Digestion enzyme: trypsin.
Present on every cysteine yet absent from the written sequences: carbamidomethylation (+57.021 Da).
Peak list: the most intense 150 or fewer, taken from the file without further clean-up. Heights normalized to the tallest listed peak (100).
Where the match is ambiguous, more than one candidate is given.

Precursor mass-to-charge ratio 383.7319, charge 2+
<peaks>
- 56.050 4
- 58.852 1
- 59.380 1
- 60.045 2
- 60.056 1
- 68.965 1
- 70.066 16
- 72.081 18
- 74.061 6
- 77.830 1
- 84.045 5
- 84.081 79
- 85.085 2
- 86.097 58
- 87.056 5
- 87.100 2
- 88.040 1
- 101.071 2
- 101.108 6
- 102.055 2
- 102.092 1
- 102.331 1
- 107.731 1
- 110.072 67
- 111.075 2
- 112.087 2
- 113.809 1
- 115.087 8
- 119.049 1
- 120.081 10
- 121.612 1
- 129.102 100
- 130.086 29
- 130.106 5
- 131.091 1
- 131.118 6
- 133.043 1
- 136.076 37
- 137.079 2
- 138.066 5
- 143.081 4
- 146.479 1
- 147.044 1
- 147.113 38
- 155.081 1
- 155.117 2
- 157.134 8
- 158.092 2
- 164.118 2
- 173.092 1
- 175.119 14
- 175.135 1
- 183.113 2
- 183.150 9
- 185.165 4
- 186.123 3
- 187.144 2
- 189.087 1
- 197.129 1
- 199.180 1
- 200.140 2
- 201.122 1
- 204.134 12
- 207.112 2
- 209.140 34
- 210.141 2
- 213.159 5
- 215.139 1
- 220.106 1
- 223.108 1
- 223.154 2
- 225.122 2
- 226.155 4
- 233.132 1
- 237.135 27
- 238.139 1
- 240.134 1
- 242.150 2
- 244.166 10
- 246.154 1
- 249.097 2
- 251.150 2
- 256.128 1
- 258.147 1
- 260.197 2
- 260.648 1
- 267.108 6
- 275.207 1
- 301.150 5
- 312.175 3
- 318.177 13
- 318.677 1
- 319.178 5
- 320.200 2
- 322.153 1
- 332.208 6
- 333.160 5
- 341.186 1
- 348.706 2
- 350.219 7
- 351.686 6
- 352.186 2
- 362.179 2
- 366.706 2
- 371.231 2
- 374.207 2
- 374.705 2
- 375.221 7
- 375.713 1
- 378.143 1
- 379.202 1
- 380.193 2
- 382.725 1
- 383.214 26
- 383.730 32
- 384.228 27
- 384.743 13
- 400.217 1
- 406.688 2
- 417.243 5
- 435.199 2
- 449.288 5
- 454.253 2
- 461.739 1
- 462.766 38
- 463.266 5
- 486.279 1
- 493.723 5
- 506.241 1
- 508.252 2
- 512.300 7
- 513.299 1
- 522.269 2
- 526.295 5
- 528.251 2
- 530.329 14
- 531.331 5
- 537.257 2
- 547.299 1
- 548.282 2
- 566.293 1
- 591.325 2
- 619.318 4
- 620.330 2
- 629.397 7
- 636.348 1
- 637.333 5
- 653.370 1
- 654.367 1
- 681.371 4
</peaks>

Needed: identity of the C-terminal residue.
K (lysine).

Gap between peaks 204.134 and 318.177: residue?
The step is 114.043; asparagine (N) has residue mass 114.043 and matches it.

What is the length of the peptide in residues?
Residue count: 7.

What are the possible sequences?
{"HVLVNGK": "99%"}

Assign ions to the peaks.
- 72.081: imm. V
- 84.081: imm. K-NH3
- 85.085: imm. K-NH3 M+1
- 86.097: imm. L/I
- 87.056: imm. N
- 87.100: imm. L/I M+1
- 101.108: imm. K
- 110.072: imm. H
- 111.075: imm. H M+1
- 129.102: y1-H2O
- 130.086: y1-NH3
- 130.106: y1-H2O M+1
- 131.091: y1-NH3 M+1
- 147.113: y1
- 185.165: internal VL-CO
- 186.123: y2-H2O
- 204.134: y2
- 209.140: a2
- 210.141: a2 M+1
- 213.159: internal VL
- 237.135: b2
- 238.139: b2 M+1
- 301.150: y3-NH3
- 318.177: y3
- 319.178: y3 M+1
- 332.208: b3-H2O
- 350.219: b3
- 375.221: parent-NH3++
- 383.730: parent++
- 384.228: parent++ M+1
- 400.217: y4-NH3
- 417.243: y4
- 449.288: b4
- 530.329: y5
- 531.331: y5 M+1
- 629.397: y6

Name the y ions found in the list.
y1, y2, y3, y4, y5 and y6.

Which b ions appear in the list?
b2, b3 and b4.